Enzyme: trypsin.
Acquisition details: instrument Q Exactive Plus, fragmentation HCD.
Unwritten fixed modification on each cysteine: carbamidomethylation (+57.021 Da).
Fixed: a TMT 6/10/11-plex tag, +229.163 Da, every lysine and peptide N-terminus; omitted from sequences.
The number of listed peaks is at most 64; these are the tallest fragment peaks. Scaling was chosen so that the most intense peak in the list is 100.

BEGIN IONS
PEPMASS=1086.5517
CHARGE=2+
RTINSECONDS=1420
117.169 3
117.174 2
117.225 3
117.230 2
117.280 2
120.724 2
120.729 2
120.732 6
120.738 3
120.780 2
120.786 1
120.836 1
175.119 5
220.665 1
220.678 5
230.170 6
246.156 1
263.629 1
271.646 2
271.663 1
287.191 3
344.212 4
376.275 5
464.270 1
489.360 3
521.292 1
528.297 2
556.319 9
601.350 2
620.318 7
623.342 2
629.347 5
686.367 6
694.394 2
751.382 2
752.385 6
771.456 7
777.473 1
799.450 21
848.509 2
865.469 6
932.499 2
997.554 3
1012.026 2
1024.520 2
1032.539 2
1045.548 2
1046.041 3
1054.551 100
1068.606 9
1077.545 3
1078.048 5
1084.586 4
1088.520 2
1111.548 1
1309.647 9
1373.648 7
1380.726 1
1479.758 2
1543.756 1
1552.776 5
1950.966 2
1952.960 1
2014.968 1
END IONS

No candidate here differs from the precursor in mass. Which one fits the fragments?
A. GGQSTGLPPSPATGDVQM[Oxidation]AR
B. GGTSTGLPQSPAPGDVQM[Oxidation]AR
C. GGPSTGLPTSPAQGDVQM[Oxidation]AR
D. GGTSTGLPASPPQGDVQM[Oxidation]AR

C, GGPSTGLPTSPAQGDVQM[Oxidation]AR. Number of matched b and y ions: 7 for A, 7 for B, 16 for C and 7 for D.

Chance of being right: 99%
Assignments:
- y1+, 175.119
- whole tag, 230.170
- y2+, 246.156
- b1+, 287.191
- b2+, 344.212
- b4+, 528.297
- y5-CH4SO+, 556.319
- a5+, 601.350
- y5+, 620.318
- b5+, 629.347
- b6+, 686.367
- a7+, 771.456
- b7+, 799.450
- b9+, 997.554
- y10-CH4SO+, 1024.520
- precursor-CH4SO++, 1054.551
- precursor-H2O++, 1077.545
- precursor-NH3++, 1078.048
- b10+, 1084.586
- y10+, 1088.520
- y11-CH4SO+, 1111.548
- y13-CH4SO+, 1309.647
- y13+, 1373.648
- b13+, 1380.726
- y15-CH4SO+, 1479.758
- y15+, 1543.756
- b15+, 1552.776